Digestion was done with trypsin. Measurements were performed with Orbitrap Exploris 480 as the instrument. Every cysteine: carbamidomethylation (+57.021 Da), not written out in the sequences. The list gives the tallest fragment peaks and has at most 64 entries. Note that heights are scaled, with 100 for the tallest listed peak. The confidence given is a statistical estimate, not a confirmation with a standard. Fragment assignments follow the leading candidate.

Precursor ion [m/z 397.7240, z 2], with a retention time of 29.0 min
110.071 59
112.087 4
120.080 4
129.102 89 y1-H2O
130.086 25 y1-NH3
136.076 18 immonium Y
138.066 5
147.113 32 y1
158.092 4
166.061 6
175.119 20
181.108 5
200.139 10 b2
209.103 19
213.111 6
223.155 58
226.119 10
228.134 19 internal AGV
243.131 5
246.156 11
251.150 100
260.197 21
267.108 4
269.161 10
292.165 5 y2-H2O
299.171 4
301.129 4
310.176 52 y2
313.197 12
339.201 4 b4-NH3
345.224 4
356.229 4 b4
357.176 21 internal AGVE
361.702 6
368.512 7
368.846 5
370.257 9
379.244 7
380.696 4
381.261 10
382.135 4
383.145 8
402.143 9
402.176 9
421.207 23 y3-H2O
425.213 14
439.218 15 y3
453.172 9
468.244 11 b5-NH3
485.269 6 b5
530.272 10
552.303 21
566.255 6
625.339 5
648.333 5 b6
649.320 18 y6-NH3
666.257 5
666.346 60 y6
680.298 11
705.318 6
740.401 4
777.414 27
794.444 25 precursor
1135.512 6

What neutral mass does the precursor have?
793.433 Da; that is (m/z − 1.00728) times 2.

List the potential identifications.
1. KAGVEYK (0.99)

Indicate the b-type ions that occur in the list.
b2, b4, b5 and b6.